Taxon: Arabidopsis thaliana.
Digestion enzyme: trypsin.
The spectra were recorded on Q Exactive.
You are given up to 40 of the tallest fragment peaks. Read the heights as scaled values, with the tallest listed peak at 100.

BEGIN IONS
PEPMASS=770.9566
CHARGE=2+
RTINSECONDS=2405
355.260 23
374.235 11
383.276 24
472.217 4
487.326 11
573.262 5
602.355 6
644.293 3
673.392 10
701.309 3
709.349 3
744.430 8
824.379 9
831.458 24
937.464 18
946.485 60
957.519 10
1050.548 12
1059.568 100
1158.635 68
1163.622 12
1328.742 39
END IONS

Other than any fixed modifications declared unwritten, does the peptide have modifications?
No.

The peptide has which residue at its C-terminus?
It is lysine (K).

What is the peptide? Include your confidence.
VLGLVLDSAADIAGVK [strong]

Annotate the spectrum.
374.235 = y4, 487.326 = y5, 602.355 = y6, 673.392 = y7, 744.430 = y8, 831.458 = y9, 946.485 = y10, 1059.568 = y11, 1158.635 = y12, 1328.742 = y14